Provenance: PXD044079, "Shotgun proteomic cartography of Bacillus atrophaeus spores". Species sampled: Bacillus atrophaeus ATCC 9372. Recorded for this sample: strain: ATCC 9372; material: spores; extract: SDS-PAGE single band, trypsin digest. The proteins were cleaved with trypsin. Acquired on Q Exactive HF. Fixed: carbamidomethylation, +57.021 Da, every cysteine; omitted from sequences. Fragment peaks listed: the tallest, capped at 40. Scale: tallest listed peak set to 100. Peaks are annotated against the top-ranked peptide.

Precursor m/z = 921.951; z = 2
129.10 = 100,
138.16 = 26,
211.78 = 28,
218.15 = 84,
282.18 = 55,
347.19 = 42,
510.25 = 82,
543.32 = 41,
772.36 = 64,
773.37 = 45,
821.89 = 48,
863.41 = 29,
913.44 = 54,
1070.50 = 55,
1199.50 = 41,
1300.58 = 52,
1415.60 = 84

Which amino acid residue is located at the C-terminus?
K (lysine).

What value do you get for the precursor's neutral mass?
With 1.00728 as the proton mass, (m/z − 1.00728) × 2 = 1841.887 Da.

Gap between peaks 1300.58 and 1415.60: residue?
Between the peaks lies a gap of 115.02, matching aspartate (D), for which the residue mass is 115.03.

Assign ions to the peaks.
218.15 is y(2)+; 347.19 is y(3)+; 510.25 is y(4)+; 1070.50 is y(10)+; 1300.58 is y(12)+; 1415.60 is y(13)+; 772.36 is y(14)++; 821.89 is y(15)++; 543.32 is b(5)+; 129.10 is y(1)-H2O+; 863.41 is y(16)-H2O++; 282.18 is b(3)-H2O+; 913.44 is precursor-NH3++

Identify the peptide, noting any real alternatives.
VTVKDTESGSETVYEAK - firm

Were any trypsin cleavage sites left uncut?
1 missed: after K4.